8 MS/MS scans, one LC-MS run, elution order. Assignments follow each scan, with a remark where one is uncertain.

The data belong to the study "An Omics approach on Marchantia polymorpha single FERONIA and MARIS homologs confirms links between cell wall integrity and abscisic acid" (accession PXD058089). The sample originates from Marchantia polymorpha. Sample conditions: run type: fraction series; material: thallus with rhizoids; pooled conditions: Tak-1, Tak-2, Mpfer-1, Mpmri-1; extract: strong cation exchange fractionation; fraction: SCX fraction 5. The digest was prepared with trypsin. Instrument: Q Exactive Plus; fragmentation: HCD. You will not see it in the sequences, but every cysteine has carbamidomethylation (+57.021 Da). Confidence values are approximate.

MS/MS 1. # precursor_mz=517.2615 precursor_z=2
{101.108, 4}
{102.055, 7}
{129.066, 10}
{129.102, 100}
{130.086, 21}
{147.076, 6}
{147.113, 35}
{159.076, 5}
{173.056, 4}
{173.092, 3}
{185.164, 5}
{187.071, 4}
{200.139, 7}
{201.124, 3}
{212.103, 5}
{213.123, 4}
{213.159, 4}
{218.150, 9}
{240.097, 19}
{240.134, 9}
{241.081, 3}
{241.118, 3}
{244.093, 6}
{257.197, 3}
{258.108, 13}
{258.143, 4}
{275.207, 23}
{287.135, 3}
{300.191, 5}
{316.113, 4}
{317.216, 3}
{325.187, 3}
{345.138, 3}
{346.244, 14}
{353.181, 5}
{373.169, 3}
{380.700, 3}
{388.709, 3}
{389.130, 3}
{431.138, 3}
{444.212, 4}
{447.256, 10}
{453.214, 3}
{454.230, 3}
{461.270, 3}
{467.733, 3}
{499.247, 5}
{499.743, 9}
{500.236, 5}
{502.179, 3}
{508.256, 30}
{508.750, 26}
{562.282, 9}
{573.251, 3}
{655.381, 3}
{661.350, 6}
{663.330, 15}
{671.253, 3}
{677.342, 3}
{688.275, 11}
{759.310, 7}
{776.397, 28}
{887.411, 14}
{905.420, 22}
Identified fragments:
147.11 y1 +K
275.21 y2 +K
316.11 b3 +AED
431.14 b4 +D
759.31 b7 +EAK
887.41 b8 +K
444.21 b8^2
129.10 y1-H2O
130.09 y1-NH3
257.20 y2-H2O
173.09 a2
508.26 precursor-H2O^2
508.75 precursor-NH3^2
101.11 imm K
102.06 imm E
Putative peptide: AEDDEAKKK - unlikely, 25%; another sequence or form - likely, 75%

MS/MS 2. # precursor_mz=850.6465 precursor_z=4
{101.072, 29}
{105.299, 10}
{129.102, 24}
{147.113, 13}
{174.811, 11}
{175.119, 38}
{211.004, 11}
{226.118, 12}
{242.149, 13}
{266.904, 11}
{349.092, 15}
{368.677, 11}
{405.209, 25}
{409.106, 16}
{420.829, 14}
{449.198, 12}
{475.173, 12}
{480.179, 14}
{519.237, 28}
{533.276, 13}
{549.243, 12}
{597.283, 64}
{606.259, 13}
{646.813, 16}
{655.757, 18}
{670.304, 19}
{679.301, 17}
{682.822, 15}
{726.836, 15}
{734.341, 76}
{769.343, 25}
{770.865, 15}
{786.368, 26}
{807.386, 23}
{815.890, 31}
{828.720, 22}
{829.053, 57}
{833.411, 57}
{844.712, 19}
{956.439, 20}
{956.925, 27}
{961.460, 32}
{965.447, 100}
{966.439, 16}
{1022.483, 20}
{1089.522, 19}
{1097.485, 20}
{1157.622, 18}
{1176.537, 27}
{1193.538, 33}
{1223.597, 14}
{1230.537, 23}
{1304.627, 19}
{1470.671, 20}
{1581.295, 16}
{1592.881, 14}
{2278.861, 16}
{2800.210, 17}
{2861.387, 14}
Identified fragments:
175.12 y1 +R
405.21 y3 +TE
533.28 y4 +Q
734.34 y6 +SN
833.41 y7 +V
961.46 y8 +Q
1089.52 y9 +Q
1176.54 y10 +S
1304.63 y11 +Q
815.89 y14^2 +PQT
965.45 y17^2 +PSD
769.34 b7
449.20 b8^2 +Q
679.30 b13^2
1470.67 b14 +L
807.39 y14-NH3^2
956.44 y17-H2O^2
956.93 y17-NH3^2
966.44 b9-H2O
519.24 b10-H2O^2
606.26 b12-H2O^2
670.30 b13-H2O^2
726.84 b14-H2O^2
226.12 internal-PQ
242.15 internal-QL
101.07 imm Q
Putative peptide: EHTSSVQQSASSQLPSDPQTQSQQVSNQTER - probable, 90%

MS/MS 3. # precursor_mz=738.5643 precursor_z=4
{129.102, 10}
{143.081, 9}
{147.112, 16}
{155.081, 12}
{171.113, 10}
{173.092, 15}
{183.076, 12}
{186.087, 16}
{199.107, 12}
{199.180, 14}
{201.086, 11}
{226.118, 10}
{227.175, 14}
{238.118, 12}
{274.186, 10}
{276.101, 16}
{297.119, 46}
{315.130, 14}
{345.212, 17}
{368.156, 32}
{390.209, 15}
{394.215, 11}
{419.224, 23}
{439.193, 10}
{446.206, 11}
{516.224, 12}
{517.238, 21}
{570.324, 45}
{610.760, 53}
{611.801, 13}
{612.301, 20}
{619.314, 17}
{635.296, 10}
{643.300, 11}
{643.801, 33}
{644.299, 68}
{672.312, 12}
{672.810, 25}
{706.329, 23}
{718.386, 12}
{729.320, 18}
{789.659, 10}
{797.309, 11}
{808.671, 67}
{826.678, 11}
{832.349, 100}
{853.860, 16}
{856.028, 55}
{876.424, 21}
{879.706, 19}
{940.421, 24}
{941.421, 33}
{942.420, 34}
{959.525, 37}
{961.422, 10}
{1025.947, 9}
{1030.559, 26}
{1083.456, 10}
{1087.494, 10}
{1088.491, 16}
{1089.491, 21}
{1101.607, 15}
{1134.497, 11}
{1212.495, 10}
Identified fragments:
390.21 y3 +SQR
610.76 y10^2
797.31 y13^2 +EED
853.86 y14^2 +L
961.42 y16^2 +SK
1025.95 y17^2 +E
1083.46 y18^2 +D
789.66 y20^3 +NS
1212.50 y21^2 +G
808.67 y21^3
832.35 y22^3 +A
856.03 y23^3 +A
879.71 y24^3 +A
201.09 b2 +EA
315.13 b3 +N
183.08 b2-H2O
297.12 b3-H2O
368.16 b4-H2O
439.19 b5-H2O
173.09 a2
143.08 internal-AA
186.09 internal-AN
Putative peptide: EANAAAGNSDESKLEEDAREDEDDSQR - confident, 99%
Likely also present: GAM(ox)VAAGALVTQNTR, charge 2, m/z 738.38; its peaks: b3 276.10, b5 446.21, y5 619.31, y6 718.39, y9 959.53, y10 1030.56, y11 1101.61

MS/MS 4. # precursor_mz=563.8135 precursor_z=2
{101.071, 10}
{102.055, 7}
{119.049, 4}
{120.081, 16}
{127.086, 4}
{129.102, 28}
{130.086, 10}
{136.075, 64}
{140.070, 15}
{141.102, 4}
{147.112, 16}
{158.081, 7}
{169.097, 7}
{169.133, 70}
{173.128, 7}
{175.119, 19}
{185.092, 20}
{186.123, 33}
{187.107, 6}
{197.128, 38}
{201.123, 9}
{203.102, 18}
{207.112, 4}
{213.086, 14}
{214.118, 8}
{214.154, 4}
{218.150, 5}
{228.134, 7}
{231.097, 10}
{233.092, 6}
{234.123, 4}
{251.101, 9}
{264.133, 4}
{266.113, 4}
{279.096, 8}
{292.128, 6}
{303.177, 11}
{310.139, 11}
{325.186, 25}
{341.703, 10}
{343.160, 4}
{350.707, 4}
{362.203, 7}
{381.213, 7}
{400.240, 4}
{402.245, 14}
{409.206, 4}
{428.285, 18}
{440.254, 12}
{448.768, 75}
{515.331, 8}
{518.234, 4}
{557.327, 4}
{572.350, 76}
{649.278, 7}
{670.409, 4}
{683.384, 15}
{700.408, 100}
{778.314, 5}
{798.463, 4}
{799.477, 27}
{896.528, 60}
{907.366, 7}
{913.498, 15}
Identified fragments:
175.12 y1 +R
303.18 y2 +Q
402.25 y3 +V
515.33 y4 +L
572.35 y5 +G
700.41 y6 +Q
350.71 y6^2
799.48 y7 +V
400.24 y7^2
896.53 y8 +P
448.77 y8^2
231.10 b2 +ET
683.38 y6-NH3
440.25 y8-NH3^2
213.09 b2-H2O
310.14 b3-H2O
409.21 b4-H2O
102.06 a1
203.10 a2
169.13 internal-PV-CO
197.13 internal-PV
228.13 internal-VQ
325.19 internal-PVQ
101.07 imm Q
Putative peptide: ETPVQGLVQR - confident, 99%

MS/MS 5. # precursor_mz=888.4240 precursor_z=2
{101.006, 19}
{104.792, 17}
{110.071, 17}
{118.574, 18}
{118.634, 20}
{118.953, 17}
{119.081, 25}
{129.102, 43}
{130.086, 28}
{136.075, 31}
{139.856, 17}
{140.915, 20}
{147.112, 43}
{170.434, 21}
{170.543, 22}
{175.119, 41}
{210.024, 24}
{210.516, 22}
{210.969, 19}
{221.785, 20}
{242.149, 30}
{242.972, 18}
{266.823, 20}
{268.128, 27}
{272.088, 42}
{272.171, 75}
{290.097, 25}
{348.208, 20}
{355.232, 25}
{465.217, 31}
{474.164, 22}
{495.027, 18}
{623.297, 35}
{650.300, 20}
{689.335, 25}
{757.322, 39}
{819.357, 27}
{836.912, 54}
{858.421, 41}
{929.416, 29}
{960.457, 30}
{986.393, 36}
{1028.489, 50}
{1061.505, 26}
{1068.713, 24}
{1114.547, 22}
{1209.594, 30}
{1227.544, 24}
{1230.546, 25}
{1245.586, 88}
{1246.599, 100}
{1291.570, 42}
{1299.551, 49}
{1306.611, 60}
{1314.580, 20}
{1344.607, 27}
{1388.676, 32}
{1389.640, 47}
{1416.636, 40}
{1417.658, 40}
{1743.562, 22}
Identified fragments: none
Putative peptide: none found

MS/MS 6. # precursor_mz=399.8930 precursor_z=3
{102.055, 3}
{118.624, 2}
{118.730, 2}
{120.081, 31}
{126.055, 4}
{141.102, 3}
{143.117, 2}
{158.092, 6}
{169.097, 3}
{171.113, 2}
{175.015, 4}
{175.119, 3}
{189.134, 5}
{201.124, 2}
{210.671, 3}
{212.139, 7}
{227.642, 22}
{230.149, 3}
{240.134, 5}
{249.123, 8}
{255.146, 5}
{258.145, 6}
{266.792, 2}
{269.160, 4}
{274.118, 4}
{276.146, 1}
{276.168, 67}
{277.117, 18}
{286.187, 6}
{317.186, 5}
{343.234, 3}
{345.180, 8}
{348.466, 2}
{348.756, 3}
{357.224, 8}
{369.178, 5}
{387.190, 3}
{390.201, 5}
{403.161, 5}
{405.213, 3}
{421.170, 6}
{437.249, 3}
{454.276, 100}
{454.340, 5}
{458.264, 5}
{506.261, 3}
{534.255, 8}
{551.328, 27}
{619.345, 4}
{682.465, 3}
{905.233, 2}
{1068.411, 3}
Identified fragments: none
Putative peptide: unidentified

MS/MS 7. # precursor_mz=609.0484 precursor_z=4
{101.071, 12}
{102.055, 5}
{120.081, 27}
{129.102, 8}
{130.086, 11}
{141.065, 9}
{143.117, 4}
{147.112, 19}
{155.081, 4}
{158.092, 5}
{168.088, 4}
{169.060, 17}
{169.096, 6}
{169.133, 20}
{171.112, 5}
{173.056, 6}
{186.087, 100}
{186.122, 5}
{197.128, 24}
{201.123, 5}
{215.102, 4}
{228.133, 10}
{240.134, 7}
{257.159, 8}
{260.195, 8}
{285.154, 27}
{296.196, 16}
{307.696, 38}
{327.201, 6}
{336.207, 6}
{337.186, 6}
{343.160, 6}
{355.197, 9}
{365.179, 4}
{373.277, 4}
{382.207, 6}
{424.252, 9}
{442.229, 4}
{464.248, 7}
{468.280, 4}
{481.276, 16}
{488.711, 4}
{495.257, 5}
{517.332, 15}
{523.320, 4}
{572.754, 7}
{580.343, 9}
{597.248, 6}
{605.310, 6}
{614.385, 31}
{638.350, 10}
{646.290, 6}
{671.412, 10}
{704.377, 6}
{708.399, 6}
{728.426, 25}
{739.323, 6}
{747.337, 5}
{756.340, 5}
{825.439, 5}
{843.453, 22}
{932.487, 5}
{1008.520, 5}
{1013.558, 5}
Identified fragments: none
Putative peptide: unidentified

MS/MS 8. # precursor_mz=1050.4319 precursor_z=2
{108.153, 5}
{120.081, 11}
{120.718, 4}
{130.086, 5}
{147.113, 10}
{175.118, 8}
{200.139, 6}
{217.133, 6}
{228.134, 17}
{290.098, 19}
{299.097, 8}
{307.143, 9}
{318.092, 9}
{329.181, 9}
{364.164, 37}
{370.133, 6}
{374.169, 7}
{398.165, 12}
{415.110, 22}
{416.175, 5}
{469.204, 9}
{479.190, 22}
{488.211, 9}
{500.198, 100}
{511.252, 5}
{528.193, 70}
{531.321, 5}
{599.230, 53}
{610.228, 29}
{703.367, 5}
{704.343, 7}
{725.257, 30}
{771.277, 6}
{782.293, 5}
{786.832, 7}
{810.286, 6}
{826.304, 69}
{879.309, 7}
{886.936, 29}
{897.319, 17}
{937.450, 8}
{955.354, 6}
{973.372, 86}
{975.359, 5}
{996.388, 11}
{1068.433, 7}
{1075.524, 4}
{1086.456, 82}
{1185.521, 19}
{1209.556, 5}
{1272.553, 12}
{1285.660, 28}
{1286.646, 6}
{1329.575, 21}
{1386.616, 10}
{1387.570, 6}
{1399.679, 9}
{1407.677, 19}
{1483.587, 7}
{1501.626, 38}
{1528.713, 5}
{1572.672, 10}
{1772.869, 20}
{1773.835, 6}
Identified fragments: none
Putative peptide: unassigned